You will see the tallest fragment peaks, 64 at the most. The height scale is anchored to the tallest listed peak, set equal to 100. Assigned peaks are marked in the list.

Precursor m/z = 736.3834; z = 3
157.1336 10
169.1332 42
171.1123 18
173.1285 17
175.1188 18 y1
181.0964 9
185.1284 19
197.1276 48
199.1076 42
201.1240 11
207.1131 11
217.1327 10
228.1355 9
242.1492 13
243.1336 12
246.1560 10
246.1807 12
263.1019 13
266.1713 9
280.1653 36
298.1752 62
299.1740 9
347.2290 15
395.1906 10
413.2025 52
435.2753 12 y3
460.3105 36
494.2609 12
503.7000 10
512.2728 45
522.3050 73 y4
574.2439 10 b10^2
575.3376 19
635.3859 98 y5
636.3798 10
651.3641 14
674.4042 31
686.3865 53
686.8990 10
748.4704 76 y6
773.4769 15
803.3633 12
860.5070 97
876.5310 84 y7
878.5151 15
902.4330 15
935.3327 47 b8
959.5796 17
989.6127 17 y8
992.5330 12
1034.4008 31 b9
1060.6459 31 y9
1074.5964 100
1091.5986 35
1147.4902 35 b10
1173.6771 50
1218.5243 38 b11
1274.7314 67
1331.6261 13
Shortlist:
- VGDDC(+45.99)RQDVLALQLISLFR | 99%
Modified residues: methylthio (MMTS) blocking on C5 | Molecular formula: C95H159N27O29S2 | Precursor error: +2.0 ppm | Backbone bonds with an ion: 10 of 18 | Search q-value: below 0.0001 | From protein: Phosphatidylinositol 4-kinase STT4 (STT4, P37297) | Position in protein: 1648-1666 | Species: Saccharomyces cerevisiae | Precursor neutral mass: 2206.128 Da | Residues whose order the peaks leave open: V1-D8, L17-F18

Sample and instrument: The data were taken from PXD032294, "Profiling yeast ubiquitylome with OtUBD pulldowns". Sample species: Saccharomyces cerevisiae. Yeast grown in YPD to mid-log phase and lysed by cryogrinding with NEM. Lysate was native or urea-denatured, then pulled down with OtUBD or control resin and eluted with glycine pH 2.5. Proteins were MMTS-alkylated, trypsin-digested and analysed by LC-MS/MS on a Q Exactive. Sample conditions: material: whole cell lysate, affinity pulldown eluate; medium: YPD; time: mid-exponential phase. For digestion, trypsin was used. The instrument used was Q Exactive.